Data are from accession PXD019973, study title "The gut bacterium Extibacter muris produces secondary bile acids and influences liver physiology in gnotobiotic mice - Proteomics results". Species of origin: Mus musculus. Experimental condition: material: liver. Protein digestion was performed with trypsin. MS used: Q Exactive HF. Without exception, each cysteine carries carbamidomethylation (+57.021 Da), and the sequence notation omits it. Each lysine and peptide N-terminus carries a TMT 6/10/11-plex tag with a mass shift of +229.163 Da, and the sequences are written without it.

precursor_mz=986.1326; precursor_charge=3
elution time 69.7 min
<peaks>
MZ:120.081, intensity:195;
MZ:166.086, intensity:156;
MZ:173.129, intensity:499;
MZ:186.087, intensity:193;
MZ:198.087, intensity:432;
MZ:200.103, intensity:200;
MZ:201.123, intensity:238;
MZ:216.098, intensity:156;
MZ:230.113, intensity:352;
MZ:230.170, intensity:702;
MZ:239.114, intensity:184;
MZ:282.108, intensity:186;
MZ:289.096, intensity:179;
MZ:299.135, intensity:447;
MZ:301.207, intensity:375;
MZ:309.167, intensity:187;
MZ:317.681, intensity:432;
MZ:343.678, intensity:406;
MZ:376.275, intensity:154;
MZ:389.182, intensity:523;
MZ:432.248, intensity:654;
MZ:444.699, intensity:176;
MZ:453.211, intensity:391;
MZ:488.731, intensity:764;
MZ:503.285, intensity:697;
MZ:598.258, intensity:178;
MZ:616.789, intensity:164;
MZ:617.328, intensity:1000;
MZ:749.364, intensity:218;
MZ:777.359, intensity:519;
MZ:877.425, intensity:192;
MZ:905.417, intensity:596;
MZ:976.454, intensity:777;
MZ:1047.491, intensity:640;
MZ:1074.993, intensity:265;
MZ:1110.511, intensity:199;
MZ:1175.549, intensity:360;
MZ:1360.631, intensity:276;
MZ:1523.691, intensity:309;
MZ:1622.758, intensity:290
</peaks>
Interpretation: AMANCQAAQGQYVHTGSSGAAATQSLF
Certainty: firm, 99%
Also possible: -
Mods: only the fixed ones | Monoisotopic mass: 2955.3806 Da | Precursor mass error: -1.6 ppm | Share of listed intensity explained: 73% | Cleavages seen: 15 of 26 | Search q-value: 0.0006 | Protein match: Fructose-bisphosphate aldolase B (Aldob, Q91Y97) | Position in protein: 332-358 | Observed mass: 2955.376 Da | Specificity: one end was not made by the enzyme | Order not fixed by the main ion series: G10-Q11, H14-G19, A21-L26
Fragment ions:
120.081 Imm-F
166.086 y1
173.129 int. SL-CO
186.087 int. AN
198.087 int. QS-H2O
200.103 int. QA
201.123 int. SL
216.098 int. QS
230.113 int. TQ
230.170 whole tag
239.114 int. HT
289.096 int. CQ
301.207 b1
432.248 b2
503.285 b3
617.328 b4
749.364 a5
777.359 b5
877.425 a6
905.417 b6
976.454 b7
1047.491 b8
1074.993 b19(2+)
1110.511 b20(2+)
1175.549 b9
1360.631 b11
1523.691 b12
1622.758 b13